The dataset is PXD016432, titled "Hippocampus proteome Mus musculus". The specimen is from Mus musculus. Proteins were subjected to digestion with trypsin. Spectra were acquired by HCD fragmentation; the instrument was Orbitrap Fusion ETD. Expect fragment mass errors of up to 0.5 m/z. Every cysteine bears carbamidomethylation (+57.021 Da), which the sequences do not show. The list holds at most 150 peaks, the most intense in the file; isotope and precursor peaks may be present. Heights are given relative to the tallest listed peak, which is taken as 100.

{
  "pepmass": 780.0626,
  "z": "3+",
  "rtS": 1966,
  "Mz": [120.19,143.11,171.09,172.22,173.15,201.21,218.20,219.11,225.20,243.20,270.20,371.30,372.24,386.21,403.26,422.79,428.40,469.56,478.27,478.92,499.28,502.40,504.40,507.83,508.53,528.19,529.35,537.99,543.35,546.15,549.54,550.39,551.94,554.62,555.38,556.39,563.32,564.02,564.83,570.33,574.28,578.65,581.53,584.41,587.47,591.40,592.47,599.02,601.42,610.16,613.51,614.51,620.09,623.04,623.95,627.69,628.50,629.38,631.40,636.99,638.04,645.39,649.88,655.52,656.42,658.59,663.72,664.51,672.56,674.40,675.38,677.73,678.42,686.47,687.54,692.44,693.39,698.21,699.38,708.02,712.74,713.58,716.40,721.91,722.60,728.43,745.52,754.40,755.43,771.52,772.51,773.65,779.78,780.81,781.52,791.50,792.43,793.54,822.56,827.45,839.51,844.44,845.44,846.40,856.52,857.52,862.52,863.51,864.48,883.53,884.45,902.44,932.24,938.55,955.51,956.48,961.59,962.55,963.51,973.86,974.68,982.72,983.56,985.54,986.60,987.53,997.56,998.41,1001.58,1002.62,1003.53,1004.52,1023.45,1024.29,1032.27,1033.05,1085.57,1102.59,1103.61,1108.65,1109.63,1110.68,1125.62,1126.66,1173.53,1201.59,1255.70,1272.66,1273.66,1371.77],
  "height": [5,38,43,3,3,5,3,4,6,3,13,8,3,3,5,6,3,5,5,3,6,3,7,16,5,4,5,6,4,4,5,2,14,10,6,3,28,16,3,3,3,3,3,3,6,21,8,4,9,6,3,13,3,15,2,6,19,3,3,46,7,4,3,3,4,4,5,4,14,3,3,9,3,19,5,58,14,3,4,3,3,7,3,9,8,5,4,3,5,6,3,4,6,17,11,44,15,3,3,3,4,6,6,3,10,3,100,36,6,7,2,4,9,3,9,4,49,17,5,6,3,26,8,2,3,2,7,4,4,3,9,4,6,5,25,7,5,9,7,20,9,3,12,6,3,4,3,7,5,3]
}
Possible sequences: no confident match
Precursor neutral mass: 2337.166 Da